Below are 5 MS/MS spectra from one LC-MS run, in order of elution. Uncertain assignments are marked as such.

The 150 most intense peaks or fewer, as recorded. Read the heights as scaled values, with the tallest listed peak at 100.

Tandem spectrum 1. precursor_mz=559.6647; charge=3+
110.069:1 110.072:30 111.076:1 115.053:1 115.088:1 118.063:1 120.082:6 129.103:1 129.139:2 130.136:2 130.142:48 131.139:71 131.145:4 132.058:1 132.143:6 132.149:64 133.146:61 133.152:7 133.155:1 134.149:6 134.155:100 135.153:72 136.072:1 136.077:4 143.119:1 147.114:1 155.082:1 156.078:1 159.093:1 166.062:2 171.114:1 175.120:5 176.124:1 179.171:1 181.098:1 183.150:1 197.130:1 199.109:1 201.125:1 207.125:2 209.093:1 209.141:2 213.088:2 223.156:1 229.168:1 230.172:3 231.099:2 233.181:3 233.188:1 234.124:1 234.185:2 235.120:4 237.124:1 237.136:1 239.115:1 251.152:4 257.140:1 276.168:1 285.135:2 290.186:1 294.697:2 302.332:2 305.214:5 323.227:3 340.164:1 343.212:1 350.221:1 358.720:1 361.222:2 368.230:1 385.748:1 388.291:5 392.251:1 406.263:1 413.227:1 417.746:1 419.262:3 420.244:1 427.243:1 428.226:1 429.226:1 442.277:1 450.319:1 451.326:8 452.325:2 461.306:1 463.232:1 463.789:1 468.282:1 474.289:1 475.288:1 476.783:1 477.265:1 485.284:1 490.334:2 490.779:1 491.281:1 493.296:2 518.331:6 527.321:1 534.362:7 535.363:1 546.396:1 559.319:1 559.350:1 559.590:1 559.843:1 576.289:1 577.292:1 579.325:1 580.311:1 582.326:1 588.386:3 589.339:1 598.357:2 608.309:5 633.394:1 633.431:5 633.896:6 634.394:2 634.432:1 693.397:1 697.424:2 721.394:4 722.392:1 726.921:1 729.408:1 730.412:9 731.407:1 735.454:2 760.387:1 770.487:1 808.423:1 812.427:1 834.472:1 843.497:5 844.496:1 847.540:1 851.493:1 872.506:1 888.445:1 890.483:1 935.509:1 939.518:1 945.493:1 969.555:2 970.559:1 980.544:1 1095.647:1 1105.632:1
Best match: [TMTpro]-NVPN[Deamidated]LHVM[Oxidation]K[TMTpro]
Confidence: 0.95
Annotated peaks: 110.072 [imm(H)]; 111.076 [imm(H) M+1]; 129.139 [tag reporter]; 130.136 [tag reporter]; 130.142 [tag reporter]; 131.139 [tag reporter]; 131.145 [tag reporter]; 132.143 [tag reporter]; 132.149 [tag reporter]; 133.146 [tag reporter]; 133.152 [tag reporter]; 133.155 [tag reporter]; 134.149 [tag reporter]; 134.155 [tag reporter]; 135.153 [tag reporter]; 305.214 [intact tag]; 350.221 [internal LHV]; 385.748 [y4-CH4SO++]; 417.746 [y4++]; 419.262 [b1]; 420.244 [y8+++]; 451.326 [y1]; 452.325 [y1 M+1]; 463.232 [internal PN[Deamidated]LH]; 474.289 [y5++]; 490.334 [a2]; 490.779 [b6++]; 491.281 [b6++ M+1]; 518.331 [b2]; 534.362 [y2-CH4SO]; 535.363 [y2-CH4SO M+1]; 598.357 [y2]; 633.431 [y3-CH4SO]; 634.432 [y3-CH4SO M+1]; 697.424 [y3]; 730.412 [b4]; 770.487 [y4-CH4SO]; 834.472 [y4]; 843.497 [b5]; 844.496 [b5 M+1]; 980.544 [b6]; 1095.647 [y7-CH4SO]

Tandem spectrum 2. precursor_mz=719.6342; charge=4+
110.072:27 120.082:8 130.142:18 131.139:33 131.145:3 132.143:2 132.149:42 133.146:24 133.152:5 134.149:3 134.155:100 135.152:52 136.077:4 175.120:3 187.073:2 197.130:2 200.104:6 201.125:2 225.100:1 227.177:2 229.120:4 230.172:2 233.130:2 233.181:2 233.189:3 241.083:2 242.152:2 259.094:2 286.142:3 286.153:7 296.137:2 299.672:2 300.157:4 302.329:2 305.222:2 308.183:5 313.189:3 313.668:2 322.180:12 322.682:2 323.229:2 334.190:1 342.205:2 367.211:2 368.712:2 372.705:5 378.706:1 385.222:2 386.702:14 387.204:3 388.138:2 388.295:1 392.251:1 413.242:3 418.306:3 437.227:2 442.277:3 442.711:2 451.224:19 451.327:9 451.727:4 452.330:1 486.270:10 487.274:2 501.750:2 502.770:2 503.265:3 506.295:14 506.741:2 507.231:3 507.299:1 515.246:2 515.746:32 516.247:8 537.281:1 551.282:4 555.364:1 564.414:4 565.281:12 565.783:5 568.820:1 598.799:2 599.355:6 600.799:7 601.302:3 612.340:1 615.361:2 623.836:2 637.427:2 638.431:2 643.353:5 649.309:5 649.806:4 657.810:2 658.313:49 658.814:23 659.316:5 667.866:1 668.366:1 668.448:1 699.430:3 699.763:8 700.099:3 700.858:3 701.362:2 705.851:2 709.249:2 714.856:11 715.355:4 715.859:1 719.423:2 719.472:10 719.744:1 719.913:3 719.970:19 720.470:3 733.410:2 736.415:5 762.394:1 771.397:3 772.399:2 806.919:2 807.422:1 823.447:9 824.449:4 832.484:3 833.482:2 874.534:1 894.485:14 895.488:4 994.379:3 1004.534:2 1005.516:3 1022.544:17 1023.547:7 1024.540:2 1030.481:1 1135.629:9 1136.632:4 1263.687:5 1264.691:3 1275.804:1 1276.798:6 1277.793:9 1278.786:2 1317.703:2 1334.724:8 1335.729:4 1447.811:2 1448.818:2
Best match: [TMTpro]-SNHEEEVADLLAQIQASHITVE[Dehydrated]R
Confidence: 0.90
Annotated peaks: 110.072 [imm(H)]; 130.142 [tag reporter]; 131.139 [tag reporter]; 131.145 [tag reporter]; 132.143 [tag reporter]; 132.149 [tag reporter]; 133.146 [tag reporter]; 133.152 [tag reporter]; 134.149 [tag reporter]; 134.155 [tag reporter]; 135.152 [tag reporter]; 175.120 [y1]; 187.073 [internal AD]; 200.104 [internal AQ]; 201.125 [internal TV]; 225.100 [internal SH]; 227.177 [internal LL]; 229.120 [internal EV]; 241.083 [internal EE-H2O]; 242.152 [internal QI]; 259.094 [internal EE]; 286.142 [internal VAD]; 286.153 [y2]; 296.137 [internal ASH]; 300.157 [internal EVA]; 313.189 [internal LAQ]; 313.668 [b3-NH3++]; 322.180 [b3++]; 322.682 [b3++ M+1]; 342.205 [internal DLL]; 367.211 [y3-H2O]; 368.712 [y6++]; 385.222 [y3]; 386.702 [b4++]; 387.204 [b4++ M+1]; 388.138 [internal EEE]; 392.251 [b1]; 413.242 [internal ADLL]; 442.711 [b5-NH3++]; 451.224 [b5++]; 451.727 [b5++ M+1]; 486.270 [y4]; 487.274 [y4 M+1]; 502.770 [y9-H2O++]; 503.265 [y9-NH3++]; 506.295 [b2]; 506.741 [b6-H2O++]; 507.231 [b6-NH3++]; 507.299 [b2 M+1]; 515.746 [b6++]; 516.247 [b6++ M+1]; 565.281 [b7++]; 565.783 [b7++ M+1]; 599.355 [y5]; 600.799 [b8++]; 601.302 [b8++ M+1]; 615.361 [a3]; 623.836 [y11-NH3++]; 643.353 [b3]; 649.309 [b9-H2O++]; 649.806 [b9-H2O++ M+1]; 658.313 [b9++]; 658.814 [b9++ M+1]; 659.316 [b9++ M+2]; 667.866 [y12++]; 668.366 [y12++ M+1]; 705.851 [b10-H2O++]; 714.856 [b10++]; 715.355 [b10++ M+1]; 715.859 [b10++ M+2]; 736.415 [y6]; 762.394 [b11-H2O++]; 771.397 [b11++]; 806.919 [b12++]; 807.422 [b12++ M+1]; 823.447 [y7]; 824.449 [y7 M+1]; 894.485 [y8]; 895.488 [y8 M+1]; 1004.534 [y9-H2O]; 1005.516 [y9-NH3]; 1022.544 [y9]; 1023.547 [y9 M+1]; 1030.481 [b6]; 1135.629 [y10]; 1136.632 [y10 M+1]; 1263.687 [y11]; 1264.691 [y11 M+1]; 1317.703 [y12-NH3]; 1334.724 [y12]; 1335.729 [y12 M+1]; 1447.811 [y13]; 1448.818 [y13 M+1]

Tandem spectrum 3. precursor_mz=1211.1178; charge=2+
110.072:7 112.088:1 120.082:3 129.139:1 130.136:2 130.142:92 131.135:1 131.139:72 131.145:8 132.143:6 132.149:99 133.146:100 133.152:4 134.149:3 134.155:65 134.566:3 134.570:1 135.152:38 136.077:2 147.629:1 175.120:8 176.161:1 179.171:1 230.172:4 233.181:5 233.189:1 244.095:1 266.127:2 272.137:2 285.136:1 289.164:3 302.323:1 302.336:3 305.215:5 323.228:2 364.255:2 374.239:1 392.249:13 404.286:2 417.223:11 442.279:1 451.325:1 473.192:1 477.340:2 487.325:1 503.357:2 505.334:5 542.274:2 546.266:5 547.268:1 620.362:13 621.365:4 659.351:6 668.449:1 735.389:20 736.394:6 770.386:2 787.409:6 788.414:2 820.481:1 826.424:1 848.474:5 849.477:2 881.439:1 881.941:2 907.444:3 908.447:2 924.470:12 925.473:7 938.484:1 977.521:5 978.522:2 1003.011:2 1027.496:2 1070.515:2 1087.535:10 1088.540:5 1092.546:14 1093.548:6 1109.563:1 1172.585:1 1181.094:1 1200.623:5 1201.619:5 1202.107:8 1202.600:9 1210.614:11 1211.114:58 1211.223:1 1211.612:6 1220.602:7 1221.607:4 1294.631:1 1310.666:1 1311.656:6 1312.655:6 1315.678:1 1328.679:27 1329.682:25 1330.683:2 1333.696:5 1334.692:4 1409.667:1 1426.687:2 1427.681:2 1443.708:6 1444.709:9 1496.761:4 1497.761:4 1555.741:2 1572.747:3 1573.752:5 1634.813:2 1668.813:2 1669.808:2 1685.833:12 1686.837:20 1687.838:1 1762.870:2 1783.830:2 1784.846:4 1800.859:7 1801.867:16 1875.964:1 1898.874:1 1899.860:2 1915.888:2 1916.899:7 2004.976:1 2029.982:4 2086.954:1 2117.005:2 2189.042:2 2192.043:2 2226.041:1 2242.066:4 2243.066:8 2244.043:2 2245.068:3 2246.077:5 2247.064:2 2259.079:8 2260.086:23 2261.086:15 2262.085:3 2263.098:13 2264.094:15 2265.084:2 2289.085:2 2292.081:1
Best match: [TMTpro]-SIDDLEDQLYHQLEQNR as its M+1 isotope
Confidence: 0.99
Annotated peaks: 110.072 [imm(H)]; 112.088 [imm(R-NH3)]; 129.139 [tag reporter]; 130.136 [tag reporter]; 130.142 [tag reporter]; 131.135 [tag reporter]; 131.139 [tag reporter]; 131.145 [tag reporter]; 132.143 [tag reporter]; 132.149 [tag reporter]; 133.146 [tag reporter]; 133.152 [tag reporter]; 134.149 [tag reporter]; 134.155 [tag reporter]; 135.152 [tag reporter]; 136.077 [imm(Y)]; 175.120 [y1]; 244.095 [internal DQ]; 266.127 [internal HQ]; 272.137 [y2-NH3]; 289.164 [y2]; 305.215 [intact tag]; 364.255 [a1]; 392.249 [b1]; 417.223 [y3]; 473.192 [internal DDLE]; 477.340 [a2]; 487.325 [b2-H2O]; 505.334 [b2]; 542.274 [internal QLYH]; 546.266 [y4]; 547.268 [y4 M+1]; 620.362 [b3]; 621.365 [b3 M+1]; 659.351 [y5]; 735.389 [b4]; 736.394 [b4 M+1]; 770.386 [y6-NH3]; 787.409 [y6]; 788.414 [y6 M+1]; 820.481 [a5]; 848.474 [b5]; 849.477 [b5 M+1]; 881.439 [b12++]; 881.941 [b12++ M+1]; 907.444 [y7-NH3]; 908.447 [y7-NH3 M+1]; 924.470 [y7]; 925.473 [y7 M+1]; 977.521 [b6]; 978.522 [b6 M+1]; 1070.515 [y8-NH3]; 1087.535 [y8]; 1088.540 [y8 M+1]; 1092.546 [b7]; 1093.548 [b7 M+1]; 1200.623 [y9]; 1201.619 [y9 M+1]; 1202.107 [precursor-NH3++]; 1202.600 [precursor-NH3++ M+1]; 1210.614 [precursor++]; 1211.114 [precursor++ M+1]; 1211.612 [precursor++ M+2]; 1220.602 [b8]; 1221.607 [b8 M+1]; 1310.666 [y10-H2O]; 1311.656 [y10-NH3]; 1312.655 [y10-NH3 M+1]; 1315.678 [b9-H2O]; 1328.679 [y10]; 1329.682 [y10 M+1]; 1330.683 [y10 M+2]; 1333.696 [b9]; 1334.692 [b9 M+1]; 1426.687 [y11-NH3]; 1427.681 [y11-NH3 M+1]; 1443.708 [y11]; 1444.709 [y11 M+1]; 1496.761 [b10]; 1497.761 [b10 M+1]; 1572.747 [y12]; 1573.752 [y12 M+1]; 1668.813 [y13-NH3]; 1669.808 [y13-NH3 M+1]; 1685.833 [y13]; 1686.837 [y13 M+1]; 1687.838 [y13 M+2]; 1783.830 [y14-NH3]; 1784.846 [y14-NH3 M+1]; 1800.859 [y14]; 1801.867 [y14 M+1]; 1898.874 [y15-NH3]; 1915.888 [y15]; 1916.899 [y15 M+1]

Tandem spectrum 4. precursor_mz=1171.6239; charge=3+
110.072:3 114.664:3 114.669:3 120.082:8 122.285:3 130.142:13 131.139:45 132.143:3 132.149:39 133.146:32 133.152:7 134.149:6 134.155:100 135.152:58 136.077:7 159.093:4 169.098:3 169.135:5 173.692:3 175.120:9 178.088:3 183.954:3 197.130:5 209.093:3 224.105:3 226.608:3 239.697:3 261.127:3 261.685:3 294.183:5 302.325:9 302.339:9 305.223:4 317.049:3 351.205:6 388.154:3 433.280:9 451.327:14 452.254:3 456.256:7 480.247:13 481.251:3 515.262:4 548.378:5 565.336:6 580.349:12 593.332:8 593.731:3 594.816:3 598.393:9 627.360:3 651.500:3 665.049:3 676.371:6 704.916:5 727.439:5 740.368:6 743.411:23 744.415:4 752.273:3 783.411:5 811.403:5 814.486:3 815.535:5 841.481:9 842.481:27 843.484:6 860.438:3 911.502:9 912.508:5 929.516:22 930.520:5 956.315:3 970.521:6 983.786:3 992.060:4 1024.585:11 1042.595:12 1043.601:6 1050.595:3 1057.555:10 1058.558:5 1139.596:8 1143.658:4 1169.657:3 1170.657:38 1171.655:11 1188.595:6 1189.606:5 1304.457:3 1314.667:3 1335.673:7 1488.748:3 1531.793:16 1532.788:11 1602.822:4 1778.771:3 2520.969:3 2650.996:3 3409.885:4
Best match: [TMTpro]-QFYVSIQPPVGELM[Oxidation]APVFMSENEFK[TMTpro] as its M+1 isotope
Confidence: 0.70
Could also be: [TMTpro]-QFYVSIQP[Oxidation]PVGELMAPVFMSENEFK[TMTpro] as its M+1 isotope, 0.10; [TMTpro]-QFYVSIQPP[Oxidation]VGELMAPVFMSENEFK[TMTpro] as its M+1 isotope, 0.10
Annotated peaks for the leading candidate: 120.082 [imm(F)]; 130.142 [tag reporter]; 131.139 [tag reporter]; 132.143 [tag reporter]; 132.149 [tag reporter]; 133.146 [tag reporter]; 133.152 [tag reporter]; 134.149 [tag reporter]; 134.155 [tag reporter]; 135.152 [tag reporter]; 136.077 [imm(Y)]; 169.098 [internal AP]; 169.135 [internal PV-CO]; 197.130 [internal PV]; 261.127 [internal LM[Oxidation]]; 294.183 [internal PPV]; 351.205 [internal PPVG]; 433.280 [b1]; 451.327 [y1]; 480.247 [internal PPVGE]; 481.251 [internal PPVGE M+1]; 580.349 [b2]; 593.332 [internal PPVGEL]; 598.393 [y2]; 727.439 [y3]; 743.411 [b3]; 744.415 [b3 M+1]; 814.486 [a4]; 841.481 [y4]; 842.481 [b4]; 843.484 [b4 M+1]; 911.502 [b5-H2O]; 912.508 [b5-H2O M+1]; 929.516 [b5]; 930.520 [b5 M+1]; 970.521 [y5]; 1024.585 [b6-H2O]; 1042.595 [b6]; 1043.601 [b6 M+1]; 1057.555 [y6]; 1058.558 [y6 M+1]; 1188.595 [y7]; 1189.606 [y7 M+1]; 1335.673 [y8]; 1531.793 [y10]; 1532.788 [y10 M+1]; 1602.822 [y11]

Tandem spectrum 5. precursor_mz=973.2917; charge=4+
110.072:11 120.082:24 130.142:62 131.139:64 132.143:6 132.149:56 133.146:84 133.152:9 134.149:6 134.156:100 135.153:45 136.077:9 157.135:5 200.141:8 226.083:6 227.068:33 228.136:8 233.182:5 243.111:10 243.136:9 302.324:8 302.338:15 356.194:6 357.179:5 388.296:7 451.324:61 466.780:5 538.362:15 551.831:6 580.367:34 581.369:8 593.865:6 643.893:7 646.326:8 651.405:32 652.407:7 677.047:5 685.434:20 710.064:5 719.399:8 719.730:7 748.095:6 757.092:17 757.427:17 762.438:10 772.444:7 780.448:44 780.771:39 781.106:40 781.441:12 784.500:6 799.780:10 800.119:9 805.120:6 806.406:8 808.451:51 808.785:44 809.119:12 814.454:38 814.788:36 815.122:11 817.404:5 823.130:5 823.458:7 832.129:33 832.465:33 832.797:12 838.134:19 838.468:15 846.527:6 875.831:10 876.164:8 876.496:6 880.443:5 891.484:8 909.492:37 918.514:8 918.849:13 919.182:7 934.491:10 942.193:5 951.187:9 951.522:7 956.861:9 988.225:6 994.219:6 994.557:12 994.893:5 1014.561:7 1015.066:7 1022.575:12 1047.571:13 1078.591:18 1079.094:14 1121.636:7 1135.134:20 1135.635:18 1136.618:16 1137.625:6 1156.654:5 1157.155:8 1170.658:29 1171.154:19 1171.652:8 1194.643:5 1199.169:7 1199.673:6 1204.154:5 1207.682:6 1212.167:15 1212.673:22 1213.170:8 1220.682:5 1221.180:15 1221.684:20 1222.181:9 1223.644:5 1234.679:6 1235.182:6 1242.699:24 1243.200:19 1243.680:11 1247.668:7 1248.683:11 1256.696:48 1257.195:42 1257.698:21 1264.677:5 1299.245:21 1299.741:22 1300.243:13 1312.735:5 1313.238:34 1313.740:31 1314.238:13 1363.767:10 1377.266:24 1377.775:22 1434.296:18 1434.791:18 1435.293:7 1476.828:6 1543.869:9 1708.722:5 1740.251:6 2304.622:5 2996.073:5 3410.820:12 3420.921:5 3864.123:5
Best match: [TMTpro]-RIQLLEEELDRAQEQLATALQNLEEAEK[TMTpro] as its M+1 isotope
Confidence: 0.99
Annotated peaks: 130.142 [tag reporter]; 131.139 [tag reporter]; 132.143 [tag reporter]; 132.149 [tag reporter]; 133.146 [tag reporter]; 133.152 [tag reporter]; 134.149 [tag reporter]; 134.156 [tag reporter]; 135.153 [tag reporter]; 200.141 [internal NL-CO]; 228.136 [internal NL]; 243.111 [internal QN]; 243.136 [internal LE]; 356.194 [internal LQN]; 357.179 [internal NLE]; 451.324 [y1]; 580.367 [y2]; 581.369 [y2 M+1]; 593.865 [b7++]; 651.405 [y3]; 652.407 [y3 M+1]; 685.434 [b3-NH3]; 719.399 [b15+++]; 719.730 [b15+++ M+1]; 757.092 [b16+++]; 757.427 [b16+++ M+1]; 762.438 [y4-H2O]; 772.444 [b10++]; 780.448 [y4]; 780.771 [b17+++]; 781.106 [b17+++ M+1]; 781.441 [b17+++ M+2]; 814.454 [b18+++]; 814.788 [b18+++ M+1]; 815.122 [b18+++ M+2]; 838.134 [b19+++]; 838.468 [b19+++ M+1]; 875.831 [b20+++]; 876.164 [b20+++ M+1]; 876.496 [b20+++ M+2]; 891.484 [y5-H2O]; 909.492 [y5]; 918.514 [b21+++]; 918.849 [b21+++ M+1]; 919.182 [b21+++ M+2]; 994.219 [b23+++]; 994.557 [b23+++ M+1]; 994.893 [b23+++ M+2]; 1014.561 [b14++]; 1015.066 [b14++ M+1]; 1022.575 [y6]; 1078.591 [b15++]; 1079.094 [b15++ M+1]; 1135.134 [b16++]; 1135.635 [b16++ M+1]; 1136.618 [y7]; 1137.625 [y7 M+1]; 1170.658 [b17++]; 1171.154 [b17++ M+1]; 1171.652 [b17++ M+2]; 1212.167 [b18-H2O++]; 1212.673 [b18-H2O++ M+1]; 1213.170 [b18-H2O++ M+2]; 1221.180 [b18++]; 1221.684 [b18++ M+1]; 1222.181 [b18++ M+2]; 1256.696 [b19++]; 1257.195 [b19++ M+1]; 1257.698 [b19++ M+2]; 1264.677 [y8]; 1313.238 [b20++]; 1313.740 [b20++ M+1]; 1314.238 [b20++ M+2]; 1377.266 [b21++]; 1377.775 [b21++ M+1]; 1434.296 [b22++]; 1434.791 [b22++ M+1]; 1435.293 [b22++ M+2]; 1543.869 [b10]; 3410.820 [y27-H2O]

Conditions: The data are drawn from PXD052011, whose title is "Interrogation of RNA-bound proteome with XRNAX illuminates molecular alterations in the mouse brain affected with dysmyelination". The origin of the sample is Mus musculus. Sample conditions: material: whole brain. Cleaved with trypsin. Mass spectrometer: Q Exactive HF-X. Fragmentation method: HCD.